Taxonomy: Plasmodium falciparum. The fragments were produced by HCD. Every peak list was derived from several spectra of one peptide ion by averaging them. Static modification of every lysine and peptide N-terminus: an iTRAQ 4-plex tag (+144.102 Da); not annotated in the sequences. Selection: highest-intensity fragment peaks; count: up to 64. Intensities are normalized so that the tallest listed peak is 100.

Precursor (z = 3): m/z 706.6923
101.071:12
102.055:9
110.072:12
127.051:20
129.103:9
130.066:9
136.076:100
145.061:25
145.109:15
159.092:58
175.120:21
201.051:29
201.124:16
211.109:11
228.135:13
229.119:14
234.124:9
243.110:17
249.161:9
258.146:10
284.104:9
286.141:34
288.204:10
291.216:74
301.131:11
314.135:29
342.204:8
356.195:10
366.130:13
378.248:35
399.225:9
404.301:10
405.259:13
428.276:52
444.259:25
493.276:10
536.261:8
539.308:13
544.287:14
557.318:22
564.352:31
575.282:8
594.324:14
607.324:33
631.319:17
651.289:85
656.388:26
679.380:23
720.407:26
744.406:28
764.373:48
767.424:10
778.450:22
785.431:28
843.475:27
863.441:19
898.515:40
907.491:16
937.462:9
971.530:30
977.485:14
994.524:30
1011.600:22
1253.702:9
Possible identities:
  NYNDLVNFSEVDYLLR (confidence 0.99)
Modified residues: only the fixed ones | Matched intensity: 31%
Ions assigned: 175.12 -> y1, 288.20 -> y2, 564.35 -> y4, 679.38 -> y5, 778.45 -> y6, 907.49 -> y7, 994.52 -> y8, 536.26 -> b3, 651.29 -> b4, 764.37 -> b5, 863.44 -> b6, 977.49 -> b7, 102.06 -> imm. E, 136.08 -> imm. Y, 145.11 -> cleaved tag